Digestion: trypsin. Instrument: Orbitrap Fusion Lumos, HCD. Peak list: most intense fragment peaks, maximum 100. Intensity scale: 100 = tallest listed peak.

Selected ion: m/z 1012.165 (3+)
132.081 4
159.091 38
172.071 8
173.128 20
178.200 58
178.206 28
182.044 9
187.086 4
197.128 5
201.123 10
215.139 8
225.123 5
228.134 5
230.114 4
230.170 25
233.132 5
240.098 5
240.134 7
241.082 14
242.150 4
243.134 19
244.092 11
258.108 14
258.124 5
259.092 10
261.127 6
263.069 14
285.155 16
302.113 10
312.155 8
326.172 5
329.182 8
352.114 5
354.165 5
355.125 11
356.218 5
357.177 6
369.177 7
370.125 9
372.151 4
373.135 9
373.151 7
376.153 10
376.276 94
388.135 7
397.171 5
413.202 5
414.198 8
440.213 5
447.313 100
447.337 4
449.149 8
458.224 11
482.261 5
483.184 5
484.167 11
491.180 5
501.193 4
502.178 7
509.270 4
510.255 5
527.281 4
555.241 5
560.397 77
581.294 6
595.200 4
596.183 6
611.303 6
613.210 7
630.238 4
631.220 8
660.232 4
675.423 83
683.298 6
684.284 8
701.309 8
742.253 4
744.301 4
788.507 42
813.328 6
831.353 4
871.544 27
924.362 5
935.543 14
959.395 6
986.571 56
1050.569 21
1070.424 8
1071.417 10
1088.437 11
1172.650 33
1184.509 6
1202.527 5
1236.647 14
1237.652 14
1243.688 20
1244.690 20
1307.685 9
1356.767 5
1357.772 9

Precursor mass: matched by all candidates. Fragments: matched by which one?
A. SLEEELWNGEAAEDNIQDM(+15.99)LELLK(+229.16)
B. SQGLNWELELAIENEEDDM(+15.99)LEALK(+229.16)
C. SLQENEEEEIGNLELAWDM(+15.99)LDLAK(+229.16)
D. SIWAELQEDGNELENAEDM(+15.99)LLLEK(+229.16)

C fits best.

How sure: 99%
Marked peaks:
376.276,y1
447.313,y2
560.397,y3
675.423,y4
788.507,y5
935.543,y6
1050.569,y7
1236.647,y8
1307.685,y9
201.123,b2
329.182,b3
458.224,b4
701.309,b6
959.395,b8
1088.437,b9
871.544,y6-CH4SO
986.571,y7-CH4SO
1172.650,y8-CH4SO
1243.688,y9-CH4SO
1356.767,y10-CH4SO
312.155,b3-NH3
440.213,b4-H2O
555.241,b5-NH3
683.298,b6-H2O
684.284,b6-NH3
813.328,b7-NH3
1070.424,b9-H2O
1071.417,b9-NH3
173.128,a2
172.071,internal GN
215.139,internal EI-CO
225.123,internal EI-H2O
228.134,internal NL
230.114,internal QE-CO
233.132,internal M(+15.99)L-CO
240.098,internal QE-H2O
241.082,internal EE-H2O
242.150,internal LQ
243.134,internal EI
244.092,internal EN
258.108,internal QE
258.124,internal AW
259.092,internal EE
261.127,internal M(+15.99)L
263.069,internal DM(+15.99)
285.155,internal IGN
302.113,internal WD
355.125,internal ENE-H2O
356.218,internal LEL
357.177,internal NLE
370.125,internal EEE-H2O
372.151,internal QEN
373.135,internal ENE
373.151,internal AWD
376.153,internal DM(+15.99)L
388.135,internal EEE
414.198,internal EIGN
449.149,internal WDM(+15.99)
491.180,internal DM(+15.99)LD
501.193,internal QENE
502.178,internal ENEE
159.091,imm(W)
230.170,tag ion
1237.652,y8 iso1
1244.690,y9-CH4SO iso1